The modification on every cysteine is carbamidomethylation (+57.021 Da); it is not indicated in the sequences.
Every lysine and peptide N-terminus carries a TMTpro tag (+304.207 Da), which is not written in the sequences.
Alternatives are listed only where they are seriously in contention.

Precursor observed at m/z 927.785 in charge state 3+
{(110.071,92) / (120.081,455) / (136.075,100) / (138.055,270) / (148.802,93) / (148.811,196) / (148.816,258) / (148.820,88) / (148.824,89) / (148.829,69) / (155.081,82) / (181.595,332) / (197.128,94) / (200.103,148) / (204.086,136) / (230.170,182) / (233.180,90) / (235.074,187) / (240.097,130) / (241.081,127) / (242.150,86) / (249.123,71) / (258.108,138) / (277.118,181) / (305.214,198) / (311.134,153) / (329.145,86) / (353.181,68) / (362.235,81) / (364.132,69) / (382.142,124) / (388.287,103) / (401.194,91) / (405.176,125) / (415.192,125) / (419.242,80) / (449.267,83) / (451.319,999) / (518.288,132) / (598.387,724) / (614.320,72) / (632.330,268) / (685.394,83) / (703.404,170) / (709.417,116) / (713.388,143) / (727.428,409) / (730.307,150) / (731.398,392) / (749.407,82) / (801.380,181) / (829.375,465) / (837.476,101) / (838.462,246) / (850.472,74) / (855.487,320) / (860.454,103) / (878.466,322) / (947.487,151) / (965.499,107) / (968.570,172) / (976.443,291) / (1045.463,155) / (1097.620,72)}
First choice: GSS(ph)NVFSM(ox)FEQAQIQEFK, very likely, 95%
PTMs: phosphorylation on S3 and oxidation on M8 | Calculated mass: 2780.3378 Da | Share of listed intensity explained: 69% | Protein match: Myosin regulatory light chain 2, atrial isoform (Myl7, Q9QVP4) | Location: 21-38 | Species: Mus musculus | Precursor neutral mass: 2780.333 Da | Stretches of unproven order: S3-N4, S7-Q13
Peak labels: 451.32 is y1, 598.39 is y2, 727.43 is y3, 855.49 is y4, 968.57 is y5, 362.24 is b1, 449.27 is b2, 730.31 is b4, 829.38 is b5, 976.44 is b6, 709.42 is y3-H2O, 837.48 is y4-H2O, 838.46 is y4-NH3, 419.24 is y4-H2O 2+, 518.29 is b3-H3PO4, 632.33 is b4-H3PO4, 731.40 is b5-H3PO4, 878.47 is b6-H3PO4, 965.50 is b7-H3PO4, 1045.46 is b7-H2O, 801.38 is a5, 200.10 is int(QA), 235.07 is int(SM(ox)), 240.10 is int(EQ-H2O), 242.15 is int(QI), 249.12 is int(FE-CO), 258.11 is int(EQ), 277.12 is int(FE), 311.13 is int(EQA-H2O), 329.15 is int(EQA), 364.13 is int(FSM(ox)-H2O), 382.14 is int(FSM(ox)), 405.18 is int(FEQ), 120.08 is imm. F, 305.21 is intact tag

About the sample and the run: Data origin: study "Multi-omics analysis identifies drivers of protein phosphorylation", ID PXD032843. This sample is of Mus musculus origin. Experimental condition: strain: Collaborative Cross strains (mixed in multiplex); material: heart; treatment: fasted 6 hours; extract: Fe-NTA phosphopeptide enrichment; multiplexed samples: male and female mice of 58 Collaborative Cross strains plus pooled reference. Enzyme used for proteolysis: trypsin. The data were collected using HCD fragmentation.